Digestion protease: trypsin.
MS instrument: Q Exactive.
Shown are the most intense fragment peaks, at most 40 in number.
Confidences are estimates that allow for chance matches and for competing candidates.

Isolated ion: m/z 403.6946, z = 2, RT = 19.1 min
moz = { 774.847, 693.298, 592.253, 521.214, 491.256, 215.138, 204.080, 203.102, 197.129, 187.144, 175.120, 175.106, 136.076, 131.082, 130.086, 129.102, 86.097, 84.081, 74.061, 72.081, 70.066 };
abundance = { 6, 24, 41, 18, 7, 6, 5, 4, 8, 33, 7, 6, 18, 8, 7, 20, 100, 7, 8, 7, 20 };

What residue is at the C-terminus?
The residue is arginine (R).

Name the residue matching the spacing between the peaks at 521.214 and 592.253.
Peak-to-peak difference 71.039; matches alanine (A), residue mass 71.037.

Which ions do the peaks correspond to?
175.120 → y1+ +R
521.214 → y4+ +C[+57.0215]EG
592.253 → y5+ +A
693.298 → y6+ +T
215.138 → b2+ +LT
197.129 → b2-H2O+
187.144 → a2+
74.061 → Imm-T
86.097 → Imm-L/I

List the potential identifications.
{"LTAC[+57.0215]EGR": "99%"}

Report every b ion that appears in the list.
b2.

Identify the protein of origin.
V-type h-ATPase subunit (THAPSDRAFT_29117, B8C6R8, Thalassiosira pseudonana), residues 176 to 182.

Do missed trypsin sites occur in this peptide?
No.

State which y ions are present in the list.
y1, y4, y5 and y6.